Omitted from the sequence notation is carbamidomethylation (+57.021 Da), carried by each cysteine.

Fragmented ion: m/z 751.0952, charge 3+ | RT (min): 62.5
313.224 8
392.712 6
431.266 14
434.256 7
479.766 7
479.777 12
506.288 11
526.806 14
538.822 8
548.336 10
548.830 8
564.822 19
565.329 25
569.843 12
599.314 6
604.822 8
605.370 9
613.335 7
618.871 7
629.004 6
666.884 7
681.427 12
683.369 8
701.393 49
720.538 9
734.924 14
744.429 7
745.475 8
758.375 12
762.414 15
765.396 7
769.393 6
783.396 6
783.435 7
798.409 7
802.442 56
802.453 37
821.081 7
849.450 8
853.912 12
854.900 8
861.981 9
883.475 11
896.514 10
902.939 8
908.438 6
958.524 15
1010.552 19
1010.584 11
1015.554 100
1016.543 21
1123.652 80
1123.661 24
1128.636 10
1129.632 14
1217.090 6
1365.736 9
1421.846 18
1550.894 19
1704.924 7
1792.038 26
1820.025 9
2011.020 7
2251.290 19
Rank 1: GKN(+0.98)AALGAVLGGIIGGVTGNVIGNK
Confidence: 80%
Marked peaks: 431.27 [y4]; 701.39 [y7]; 802.44 [y8]; 958.52 [y10]; 479.77 [y10++]; 1015.55 [y11]; 1128.64 [y12]; 564.82 [y12++]; 734.92 [y16++]; 613.34 [b7]; 783.44 [b9]; 896.51 [b10]; 1010.55 [b12]; 1123.65 [b13]; 618.87 [b14++]; 1550.89 [b18]; 392.71 [y8-H2O++]; 1792.04 [y20-NH3]; 666.88 [b16-H2O++]; 1704.92 [b20-NH3]; 2251.29 [parent]; 565.33 [y12++ isotope]

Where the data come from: Sample from Chryseobacterium nematophagum. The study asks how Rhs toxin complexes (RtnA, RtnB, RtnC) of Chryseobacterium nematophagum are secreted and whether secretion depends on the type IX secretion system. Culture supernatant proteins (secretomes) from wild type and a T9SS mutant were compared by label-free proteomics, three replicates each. Recorded for this sample: material: culture supernatant (secreted proteins); genotype: wild type; time: overnight culture; extract: TCA precipitation. The protein sample was treated with trypsin for digestion. The peptides were measured on timsTOF HT.